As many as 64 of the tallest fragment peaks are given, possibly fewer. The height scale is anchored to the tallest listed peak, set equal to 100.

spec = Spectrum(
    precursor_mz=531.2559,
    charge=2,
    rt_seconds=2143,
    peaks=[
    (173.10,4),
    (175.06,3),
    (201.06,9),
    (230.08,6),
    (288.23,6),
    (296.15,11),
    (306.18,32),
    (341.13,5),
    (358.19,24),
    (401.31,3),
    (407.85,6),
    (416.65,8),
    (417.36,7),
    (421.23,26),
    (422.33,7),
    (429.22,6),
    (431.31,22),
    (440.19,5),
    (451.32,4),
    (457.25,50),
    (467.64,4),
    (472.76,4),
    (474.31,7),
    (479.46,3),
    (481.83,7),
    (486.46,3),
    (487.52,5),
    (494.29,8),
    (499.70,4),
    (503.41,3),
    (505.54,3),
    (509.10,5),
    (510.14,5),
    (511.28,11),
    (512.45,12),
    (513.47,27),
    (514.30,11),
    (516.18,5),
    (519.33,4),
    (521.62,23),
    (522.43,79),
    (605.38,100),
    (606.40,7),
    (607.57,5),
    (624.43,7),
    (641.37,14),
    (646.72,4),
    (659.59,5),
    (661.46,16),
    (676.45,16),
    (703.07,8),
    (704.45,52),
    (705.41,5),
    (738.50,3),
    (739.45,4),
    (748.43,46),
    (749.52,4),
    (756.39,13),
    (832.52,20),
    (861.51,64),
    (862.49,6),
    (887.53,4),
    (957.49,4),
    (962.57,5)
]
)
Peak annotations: 175.06 = y1 +R; 306.18 = y2 +M; 421.23 = y3 +D; 605.38 = y5 +AL; 704.45 = y6 +V; 832.52 = y7 +Q; 416.65 = y7^2+; 474.31 = y8^2+ +D; 230.08 = b2 +ND; 358.19 = b3 +Q; 457.25 = b4 +V; 641.37 = b6 +AL; 756.39 = b7 +D; 887.53 = b8 +M; 288.23 = y2-H2O; 341.13 = b3-NH3; 440.19 = b4-NH3; 511.28 = b5-NH3; 624.43 = b6-NH3; 739.45 = b7-NH3; 429.22 = a4; 522.43 = prec-H2O^2+; 422.33 = y3 iso1; 606.40 = y5 iso1; 705.41 = y6 iso1
Candidate peptides:
#1 NDQVALDMR	confident
Calculated monoisotopic mass: 1060.4971 Da | Precursor error: +0.1 ppm | Matched intensity: 56% | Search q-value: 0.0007 | Neutral mass: 1060.497 Da

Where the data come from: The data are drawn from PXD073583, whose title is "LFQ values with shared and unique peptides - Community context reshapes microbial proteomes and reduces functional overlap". The sample: medium: YCFA medium. The digest was prepared with trypsin. Fragmentation | CID. Expect fragment mass errors of up to 0.5 m/z.